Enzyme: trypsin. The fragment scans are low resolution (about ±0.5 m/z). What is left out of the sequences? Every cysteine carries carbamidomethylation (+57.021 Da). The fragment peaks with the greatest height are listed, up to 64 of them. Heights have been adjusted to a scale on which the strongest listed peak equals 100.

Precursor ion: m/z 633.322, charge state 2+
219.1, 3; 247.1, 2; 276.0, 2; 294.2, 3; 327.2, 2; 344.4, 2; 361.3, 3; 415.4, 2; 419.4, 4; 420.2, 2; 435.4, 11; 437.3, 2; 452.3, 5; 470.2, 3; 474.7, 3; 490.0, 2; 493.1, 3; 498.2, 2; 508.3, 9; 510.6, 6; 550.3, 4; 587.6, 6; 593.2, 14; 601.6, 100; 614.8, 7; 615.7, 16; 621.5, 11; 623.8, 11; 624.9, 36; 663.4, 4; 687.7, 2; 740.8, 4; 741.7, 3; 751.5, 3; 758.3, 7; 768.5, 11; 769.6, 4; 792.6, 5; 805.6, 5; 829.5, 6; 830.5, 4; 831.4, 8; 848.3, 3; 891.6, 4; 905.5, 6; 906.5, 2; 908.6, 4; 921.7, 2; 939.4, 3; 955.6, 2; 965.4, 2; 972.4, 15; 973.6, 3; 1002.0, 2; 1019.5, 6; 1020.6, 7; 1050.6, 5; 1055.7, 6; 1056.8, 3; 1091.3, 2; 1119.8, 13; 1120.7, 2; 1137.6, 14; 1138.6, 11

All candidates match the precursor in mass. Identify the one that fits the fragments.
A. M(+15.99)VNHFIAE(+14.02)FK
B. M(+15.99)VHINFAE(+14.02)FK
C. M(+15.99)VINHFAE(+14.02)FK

Best fit: A
The b and y ions that match come to 16 for A, 12 for B and 14 for C.

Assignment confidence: good, 90%
Labelled peaks:
a2: 219.1
b2: 247.1
y2: 294.2
b3: 361.3
y3: 437.3
a4: 470.2
b4: 498.2
y4: 508.3
y5: 621.5
y6-NH3: 751.5
b6: 758.3
y6: 768.5
y6 isotope: 769.6
b7: 829.5
b7 isotope: 830.5
y7: 905.5
y7 isotope: 906.5
b8: 972.4
b8 isotope: 973.6
y8: 1019.5